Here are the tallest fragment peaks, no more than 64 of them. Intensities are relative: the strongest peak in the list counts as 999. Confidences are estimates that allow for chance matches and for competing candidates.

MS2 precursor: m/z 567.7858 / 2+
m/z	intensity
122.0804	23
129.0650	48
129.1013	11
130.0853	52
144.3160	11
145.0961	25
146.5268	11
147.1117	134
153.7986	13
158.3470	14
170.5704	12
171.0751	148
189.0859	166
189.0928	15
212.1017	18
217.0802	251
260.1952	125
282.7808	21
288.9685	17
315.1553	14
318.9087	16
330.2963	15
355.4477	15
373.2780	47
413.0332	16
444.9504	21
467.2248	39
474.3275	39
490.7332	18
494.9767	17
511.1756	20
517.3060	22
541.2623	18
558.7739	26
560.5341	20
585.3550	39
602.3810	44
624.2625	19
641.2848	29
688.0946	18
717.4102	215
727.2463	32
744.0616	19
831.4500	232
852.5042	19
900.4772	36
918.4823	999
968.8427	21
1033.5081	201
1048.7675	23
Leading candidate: TDSNDQTLIK
Reliability: very strong
Modified residues: none; Monoisotopic mass: 1133.5564 Da; Share of listed intensity explained: 77%; Bonds covered: 9 of 9; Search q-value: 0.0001; Protein's organism: Arabidopsis thaliana; Observed mass: 1133.557 Da; Order not shown by the fragments: none
Fragment assignments:
y8 918.4823
b2 217.0802
y7 831.4500
y6 717.4102
y9 1033.5081
a2 189.0859
y1 147.1117
y2 260.1952
y1-NH3 130.0853
y3 373.2780
y5 602.3810
y5-NH3 585.3550
y4 474.3275
y8-H2O 900.4772
p-H2O^2+ 558.7739
y1-H2O 129.1013

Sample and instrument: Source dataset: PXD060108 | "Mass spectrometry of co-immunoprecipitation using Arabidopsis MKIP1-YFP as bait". The sample was obtained from Arabidopsis thaliana. Recorded for this sample: strain: Col-0; extract: anti-YFP co-immunoprecipitate. The proteins underwent trypsin digestion. Instrument for these spectra: Q Exactive. Charge deconvolution was applied to those fragments whose charge was readable.